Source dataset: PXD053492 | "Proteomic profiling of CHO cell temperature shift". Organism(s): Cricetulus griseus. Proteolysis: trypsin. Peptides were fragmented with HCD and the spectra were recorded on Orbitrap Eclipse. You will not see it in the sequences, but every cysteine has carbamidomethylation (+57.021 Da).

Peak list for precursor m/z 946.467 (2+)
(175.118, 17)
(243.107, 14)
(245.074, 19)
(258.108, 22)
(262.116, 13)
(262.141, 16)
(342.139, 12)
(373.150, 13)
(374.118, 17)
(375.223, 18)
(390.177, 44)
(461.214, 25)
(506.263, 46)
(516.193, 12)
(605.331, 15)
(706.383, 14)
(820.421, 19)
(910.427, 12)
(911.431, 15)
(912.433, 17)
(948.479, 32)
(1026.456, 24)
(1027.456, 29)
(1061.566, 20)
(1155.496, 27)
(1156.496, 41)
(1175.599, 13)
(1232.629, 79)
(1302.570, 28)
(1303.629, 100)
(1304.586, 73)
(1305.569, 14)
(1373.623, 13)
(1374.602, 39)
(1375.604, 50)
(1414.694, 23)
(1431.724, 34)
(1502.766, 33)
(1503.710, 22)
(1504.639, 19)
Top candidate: FNQAQAGNIQNTVMLDK, 99%
Modified residues: none | Formula: C80H130N24O27S | Matched intensity: 43% | Bonds covered: 13 of 16 | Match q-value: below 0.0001 | Protein: Signal transducer and activator of transcription (Stat1, G3I9F9) | Position in protein: 122-138 | Precursor neutral mass: 1890.919 Da | Order not fixed by the main ion series: F1-N2, Q5-A6, D16-K17
Assigned peaks:
243.107 internal NQ
262.116 b2
262.141 y2
373.150 b3-NH3
375.223 y3
390.177 b3
461.214 b4
506.263 y4
605.331 y5
706.383 y6
820.421 y7
948.479 y8
1061.566 y9
1175.599 y10
1232.629 y11
1414.694 y13-NH3
1431.724 y13
1502.766 y14